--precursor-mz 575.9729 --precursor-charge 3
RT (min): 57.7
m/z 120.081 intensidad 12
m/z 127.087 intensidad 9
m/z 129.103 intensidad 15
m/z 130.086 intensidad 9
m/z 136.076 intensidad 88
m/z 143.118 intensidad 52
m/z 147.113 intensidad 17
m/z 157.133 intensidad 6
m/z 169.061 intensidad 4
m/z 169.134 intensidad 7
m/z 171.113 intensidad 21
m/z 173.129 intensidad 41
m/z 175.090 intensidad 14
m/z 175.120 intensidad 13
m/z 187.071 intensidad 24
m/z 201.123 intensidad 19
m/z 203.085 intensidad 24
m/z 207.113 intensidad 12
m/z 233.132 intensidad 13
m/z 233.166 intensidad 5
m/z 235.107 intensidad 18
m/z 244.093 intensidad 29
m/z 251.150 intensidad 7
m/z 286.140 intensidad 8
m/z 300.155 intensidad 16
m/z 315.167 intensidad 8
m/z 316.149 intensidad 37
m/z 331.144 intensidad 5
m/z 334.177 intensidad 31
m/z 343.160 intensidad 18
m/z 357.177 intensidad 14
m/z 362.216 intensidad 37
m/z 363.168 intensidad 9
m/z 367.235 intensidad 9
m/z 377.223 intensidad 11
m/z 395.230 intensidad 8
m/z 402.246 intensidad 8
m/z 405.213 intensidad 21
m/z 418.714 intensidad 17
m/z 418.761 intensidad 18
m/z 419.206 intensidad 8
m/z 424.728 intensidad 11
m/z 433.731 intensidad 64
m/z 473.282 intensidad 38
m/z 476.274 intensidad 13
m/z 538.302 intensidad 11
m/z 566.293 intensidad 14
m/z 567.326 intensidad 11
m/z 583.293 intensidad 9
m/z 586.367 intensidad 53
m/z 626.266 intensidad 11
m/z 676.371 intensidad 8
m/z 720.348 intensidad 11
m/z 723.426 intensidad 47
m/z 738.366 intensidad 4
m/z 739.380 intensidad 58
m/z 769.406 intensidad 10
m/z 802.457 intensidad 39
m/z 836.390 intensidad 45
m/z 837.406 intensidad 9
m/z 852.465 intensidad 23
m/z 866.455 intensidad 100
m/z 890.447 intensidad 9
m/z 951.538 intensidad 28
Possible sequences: {"GIYAIGDAVPGPM(ox)LAHK": 0.90}
PTMs: oxidation on M13
Molecular formula: C78H124N20O22S
Theoretical neutral mass: 1724.8920 Da
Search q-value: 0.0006
Source protein: Dihydrolipoyl dehydrogenase (Pden_0551, A1AZG9)
Location: 305-321
Identified fragments:
m/z 120.081 intensidad 12 "?"
m/z 127.087 intensidad 9 "?"
m/z 129.103 intensidad 15 "y1-18"
m/z 130.086 intensidad 9 "y1-17"
m/z 136.076 intensidad 88 "Imm-Y"
m/z 143.118 intensidad 52 "a2"
m/z 147.113 intensidad 17 "y1"
m/z 157.133 intensidad 6 "?"
m/z 169.061 intensidad 4 "?"
m/z 169.134 intensidad 7 "?"
m/z 171.113 intensidad 21 "b2"
m/z 173.129 intensidad 41 "?"
m/z 175.090 intensidad 14 "?"
m/z 175.120 intensidad 13 "?"
m/z 187.071 intensidad 24 "?"
m/z 201.123 intensidad 19 "?"
m/z 203.085 intensidad 24 "?"
m/z 207.113 intensidad 12 "?"
m/z 233.132 intensidad 13 "?"
m/z 233.166 intensidad 5 "?"
m/z 235.107 intensidad 18 "?"
m/z 244.093 intensidad 29 "int GDA"
m/z 251.150 intensidad 7 "?"
m/z 286.140 intensidad 8 "int IGD"
m/z 300.155 intensidad 16 "?"
m/z 315.167 intensidad 8 "?"
m/z 316.149 intensidad 37 "?"
m/z 331.144 intensidad 5 "?"
m/z 334.177 intensidad 31 "b3"
m/z 343.160 intensidad 18 "int GDAV"
m/z 357.177 intensidad 14 "int AIGD"
m/z 362.216 intensidad 37 "?"
m/z 363.168 intensidad 9 "?"
m/z 367.235 intensidad 9 "?"
m/z 377.223 intensidad 11 "?"
m/z 395.230 intensidad 8 "?"
m/z 402.246 intensidad 8 "?"
m/z 405.213 intensidad 21 "b4"
m/z 418.714 intensidad 17 "?"
m/z 418.761 intensidad 18 "?"
m/z 419.206 intensidad 8 "?"
m/z 424.728 intensidad 11 "?"
m/z 433.731 intensidad 64 "y8^2+"
m/z 473.282 intensidad 38 "?"
m/z 476.274 intensidad 13 "?"
m/z 538.302 intensidad 11 "?"
m/z 566.293 intensidad 14 "?"
m/z 567.326 intensidad 11 "?"
m/z 583.293 intensidad 9 "int PGPM(ox)LA"
m/z 586.367 intensidad 53 "?"
m/z 626.266 intensidad 11 "?"
m/z 676.371 intensidad 8 "?"
m/z 720.348 intensidad 11 "?"
m/z 723.426 intensidad 47 "?"
m/z 738.366 intensidad 4 "?"
m/z 739.380 intensidad 58 "?"
m/z 769.406 intensidad 10 "y7"
m/z 802.457 intensidad 39 "y8-64"
m/z 836.390 intensidad 45 "?"
m/z 837.406 intensidad 9 "?"
m/z 852.465 intensidad 23 "?"
m/z 866.455 intensidad 100 "y8"
m/z 890.447 intensidad 9 "?"
m/z 951.538 intensidad 28 "?"

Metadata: The biological material was derived from Paracoccus denitrificans SD1. Experimental condition: material: cells. The digestion used trypsin. Setup: Orbitrap Exploris 480, HCD.